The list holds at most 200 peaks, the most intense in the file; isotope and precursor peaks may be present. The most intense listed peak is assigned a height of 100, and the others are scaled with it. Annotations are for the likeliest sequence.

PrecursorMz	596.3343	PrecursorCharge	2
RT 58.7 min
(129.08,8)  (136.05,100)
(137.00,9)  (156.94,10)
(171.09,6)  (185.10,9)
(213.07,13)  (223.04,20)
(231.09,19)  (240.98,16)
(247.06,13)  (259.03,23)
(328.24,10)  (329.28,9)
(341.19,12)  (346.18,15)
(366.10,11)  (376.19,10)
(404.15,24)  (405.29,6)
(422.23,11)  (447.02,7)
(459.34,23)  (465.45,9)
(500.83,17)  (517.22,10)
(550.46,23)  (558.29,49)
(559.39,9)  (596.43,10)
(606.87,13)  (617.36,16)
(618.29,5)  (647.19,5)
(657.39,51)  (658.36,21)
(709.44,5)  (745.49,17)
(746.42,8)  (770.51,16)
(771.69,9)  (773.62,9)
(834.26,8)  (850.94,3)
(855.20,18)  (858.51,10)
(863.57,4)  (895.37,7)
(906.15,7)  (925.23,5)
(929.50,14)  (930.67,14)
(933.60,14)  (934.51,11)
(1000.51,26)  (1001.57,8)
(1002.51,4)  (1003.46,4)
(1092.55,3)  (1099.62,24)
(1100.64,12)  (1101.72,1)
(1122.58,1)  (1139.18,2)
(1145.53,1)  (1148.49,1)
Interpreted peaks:
y1-H2O	129.08
immonium Y	136.05
a2	231.09
b2-H2O	240.98
b2	259.03
y3-H2O	328.24
y3	346.18
b3-H2O	404.15
b3-H2O isotope	405.29
b3	422.23
y4	459.34
b4-H2O	517.22
y5	558.29
y5 isotope	559.39
y6	657.39
y6 isotope	658.36
y7	770.51
y7 isotope	771.69
y8	933.60
Best hit: EEYLVVIQAK 99%
PTMs: none
Protein's organism: Mus musculus
Measured neutral mass: 1190.654 Da

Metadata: The sample is from Mus musculus. Sample details: strain: Swiss; material: brain synaptic membrane fraction; time: postnatal day 15. Proteolytic enzyme: trypsin. Peptides were fragmented with HCD and the spectra were recorded on Orbitrap Fusion. Fragment m/z values are accurate only to about 0.5.